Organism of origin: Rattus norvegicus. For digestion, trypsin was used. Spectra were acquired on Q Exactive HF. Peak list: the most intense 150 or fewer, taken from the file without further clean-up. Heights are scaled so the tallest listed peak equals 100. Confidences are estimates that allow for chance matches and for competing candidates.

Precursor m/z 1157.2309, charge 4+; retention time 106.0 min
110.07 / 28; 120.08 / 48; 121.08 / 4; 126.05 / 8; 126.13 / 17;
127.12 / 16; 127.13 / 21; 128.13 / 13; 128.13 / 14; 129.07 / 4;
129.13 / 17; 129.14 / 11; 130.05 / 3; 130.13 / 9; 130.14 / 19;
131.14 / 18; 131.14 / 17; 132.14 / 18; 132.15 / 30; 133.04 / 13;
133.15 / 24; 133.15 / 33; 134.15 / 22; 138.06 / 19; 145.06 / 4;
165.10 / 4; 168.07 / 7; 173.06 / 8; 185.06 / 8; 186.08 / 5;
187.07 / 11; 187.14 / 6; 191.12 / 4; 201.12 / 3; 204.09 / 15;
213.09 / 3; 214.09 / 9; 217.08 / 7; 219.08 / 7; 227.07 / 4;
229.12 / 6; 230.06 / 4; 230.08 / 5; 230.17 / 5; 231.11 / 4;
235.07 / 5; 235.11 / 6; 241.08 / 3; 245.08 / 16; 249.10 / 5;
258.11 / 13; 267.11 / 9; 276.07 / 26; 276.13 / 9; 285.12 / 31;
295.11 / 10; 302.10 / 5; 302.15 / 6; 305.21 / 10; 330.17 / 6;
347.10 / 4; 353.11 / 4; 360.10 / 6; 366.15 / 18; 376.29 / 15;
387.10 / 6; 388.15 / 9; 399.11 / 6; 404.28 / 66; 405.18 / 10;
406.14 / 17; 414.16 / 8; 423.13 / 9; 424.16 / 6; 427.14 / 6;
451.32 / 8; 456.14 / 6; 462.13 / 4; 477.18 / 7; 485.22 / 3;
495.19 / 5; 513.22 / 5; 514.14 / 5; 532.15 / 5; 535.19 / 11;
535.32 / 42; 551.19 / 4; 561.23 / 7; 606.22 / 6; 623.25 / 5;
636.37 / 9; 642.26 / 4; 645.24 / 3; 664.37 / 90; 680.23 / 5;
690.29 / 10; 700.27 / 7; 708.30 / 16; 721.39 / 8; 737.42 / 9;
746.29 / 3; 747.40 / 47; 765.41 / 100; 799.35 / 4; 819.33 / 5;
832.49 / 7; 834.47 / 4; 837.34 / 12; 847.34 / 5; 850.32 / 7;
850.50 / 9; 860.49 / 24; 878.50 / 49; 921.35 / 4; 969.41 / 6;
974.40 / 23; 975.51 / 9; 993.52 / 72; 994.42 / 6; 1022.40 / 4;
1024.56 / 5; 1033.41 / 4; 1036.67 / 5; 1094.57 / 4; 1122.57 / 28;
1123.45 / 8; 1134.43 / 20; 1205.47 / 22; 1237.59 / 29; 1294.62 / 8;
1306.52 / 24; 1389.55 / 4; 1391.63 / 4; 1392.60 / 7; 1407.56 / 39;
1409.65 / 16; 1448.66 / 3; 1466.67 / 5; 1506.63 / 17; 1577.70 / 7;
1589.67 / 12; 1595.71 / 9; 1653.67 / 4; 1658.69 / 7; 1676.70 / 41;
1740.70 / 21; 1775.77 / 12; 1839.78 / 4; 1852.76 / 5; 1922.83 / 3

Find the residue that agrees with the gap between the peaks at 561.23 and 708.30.
Delta = 147.07; match: phenylalanine (F) (residue mass 147.07).

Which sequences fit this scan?
(+304.21)-VMETLDEDGDGEC(+57.02)DFQEFM(+15.99)AFVSM(+15.99)VTTAC(+57.02)HEFFEHE 99%

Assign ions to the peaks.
[(110.07, "imm(H)"), (120.08, "imm(F)"), (121.08, "imm(F) isotope"), (126.13, "reporter ion"), (127.12, "reporter ion"), (127.13, "reporter ion"), (128.13, "reporter ion"), (128.13, "reporter ion"), (129.13, "reporter ion"), (129.14, "reporter ion"), (130.05, "y1-H2O"), (130.13, "reporter ion"), (130.14, "reporter ion"), (131.14, "reporter ion"), (131.14, "reporter ion"), (132.14, "reporter ion"), (132.15, "reporter ion"), (133.04, "imm(C(cam))"), (133.15, "reporter ion"), (133.15, "reporter ion"), (134.15, "reporter ion"), (145.06, "int. DG-CO"), (173.06, "int. DG"), (187.07, "int. GE"), (201.12, "int. VT"), (217.08, "int. DE-CO"), (219.08, "int. M(+15.99)A"), (227.07, "int. DE-H2O"), (229.12, "int. LD"), (230.08, "int. GDG"), (235.07, "int. SM(+15.99)"), (245.08, "int. DE"), (258.11, "int. QE"), (267.11, "y2-H2O"), (276.07, "int. C(+57.02)D"), (276.13, "int. FQ"), (285.12, "y2"), (295.11, "int. FM(+15.99)"), (302.10, "int. EDG"), (305.21, "tag ion"), (330.17, "int. TLD"), (347.10, "int. GEC(+57.02)"), (360.10, "int. DED"), (366.15, "int. FM(+15.99)A"), (376.29, "a1"), (404.28, "b1"), (405.18, "int. FQE"), (406.14, "int. EFM(+15.99)-H2O"), (414.16, "y3"), (423.13, "int. C(+57.02)DF"), (424.16, "int. EFM(+15.99)"), (427.14, "int. C(+57.02)HE"), (462.13, "int. DGEC(+57.02)"), (495.19, "int. EFM(+15.99)A"), (513.22, "int. FM(+15.99)AF"), (535.32, "b2"), (551.19, "int. C(+57.02)DFQ"), (561.23, "y4"), (636.37, "a3"), (664.37, "b3"), (690.29, "y5-H2O"), (708.30, "y5"), (737.42, "a4"), (747.40, "b4-H2O"), (765.41, "b4"), (819.33, "y6-H2O"), (837.34, "y6"), (850.50, "a5"), (860.49, "b5-H2O"), (878.50, "b5"), (974.40, "y7"), (975.51, "b6-H2O"), (993.52, "b6"), (1094.57, "a7"), (1122.57, "b7"), (1134.43, "y8"), (1205.47, "y9"), (1237.59, "b8"), (1294.62, "b9"), (1306.52, "y10"), (1389.55, "y11-H2O"), (1391.63, "b10-H2O"), (1407.56, "y11"), (1409.65, "b10"), (1448.66, "b11-H2O"), (1466.67, "b11"), (1506.63, "y12"), (1577.70, "b12-H2O"), (1589.67, "y13-CH4SO"), (1595.71, "b12"), (1653.67, "y13"), (1676.70, "y14-CH4SO"), (1740.70, "y14"), (1775.77, "y15-CH4SO"), (1839.78, "y15"), (1852.76, "b14-H2O"), (1922.83, "y16-CH4SO")]